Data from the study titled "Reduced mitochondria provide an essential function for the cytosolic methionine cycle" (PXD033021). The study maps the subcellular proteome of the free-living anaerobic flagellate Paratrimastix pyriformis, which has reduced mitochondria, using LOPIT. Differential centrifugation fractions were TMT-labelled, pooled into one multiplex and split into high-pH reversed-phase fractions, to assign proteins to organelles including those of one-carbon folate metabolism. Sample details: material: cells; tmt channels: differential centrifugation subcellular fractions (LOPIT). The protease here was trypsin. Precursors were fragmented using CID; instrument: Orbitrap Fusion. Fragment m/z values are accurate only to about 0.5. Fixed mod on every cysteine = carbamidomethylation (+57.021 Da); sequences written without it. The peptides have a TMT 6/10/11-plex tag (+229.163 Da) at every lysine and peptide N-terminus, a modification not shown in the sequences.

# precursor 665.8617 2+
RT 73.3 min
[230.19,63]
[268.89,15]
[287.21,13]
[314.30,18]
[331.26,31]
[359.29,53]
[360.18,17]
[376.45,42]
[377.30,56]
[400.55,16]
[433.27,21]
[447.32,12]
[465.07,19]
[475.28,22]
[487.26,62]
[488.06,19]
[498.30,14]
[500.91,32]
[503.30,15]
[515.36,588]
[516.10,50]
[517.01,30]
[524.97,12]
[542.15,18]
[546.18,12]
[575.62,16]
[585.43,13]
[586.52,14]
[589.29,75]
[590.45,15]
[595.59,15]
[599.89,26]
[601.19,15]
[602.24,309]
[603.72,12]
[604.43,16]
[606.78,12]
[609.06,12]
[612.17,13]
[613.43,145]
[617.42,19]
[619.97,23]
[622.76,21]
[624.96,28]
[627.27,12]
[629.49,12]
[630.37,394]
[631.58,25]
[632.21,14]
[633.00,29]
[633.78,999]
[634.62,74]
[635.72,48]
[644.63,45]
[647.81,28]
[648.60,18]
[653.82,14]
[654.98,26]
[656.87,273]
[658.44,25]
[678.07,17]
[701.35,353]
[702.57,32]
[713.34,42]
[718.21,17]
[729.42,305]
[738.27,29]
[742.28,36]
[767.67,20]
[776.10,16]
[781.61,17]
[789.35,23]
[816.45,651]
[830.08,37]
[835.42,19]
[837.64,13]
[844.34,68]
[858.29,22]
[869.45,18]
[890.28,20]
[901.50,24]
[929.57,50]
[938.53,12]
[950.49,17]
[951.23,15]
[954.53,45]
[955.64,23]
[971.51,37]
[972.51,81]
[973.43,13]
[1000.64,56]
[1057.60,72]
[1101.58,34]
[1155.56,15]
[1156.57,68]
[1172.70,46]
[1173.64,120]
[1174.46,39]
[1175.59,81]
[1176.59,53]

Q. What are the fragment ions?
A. y5 (515.36), y6 (630.37), y7 (729.42), y9 (972.51), b1 (359.29), b2 (487.26), b3 (602.24), b4 (701.35), b5 (816.45), b6 (929.57), b7 (1000.64), b8 (1057.60), b9 (1156.57), y6-NH3 (613.43), y9-H2O (954.53), a6 (901.50), precursor-H2O²⁺ (656.87), b1 iso1 (360.18), y9-H2O iso1 (955.64), y9 iso1 (973.43)

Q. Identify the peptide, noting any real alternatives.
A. EQDVDLAGVR (99%)

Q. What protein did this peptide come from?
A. Separase (PAPYR_1249, A0ABQ8UWF0), residues 514 to 523.

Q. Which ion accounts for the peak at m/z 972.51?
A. The m/z 972.51 peak is y9, meaning the last 9 residues (QDVDLAGVR), charge 1+.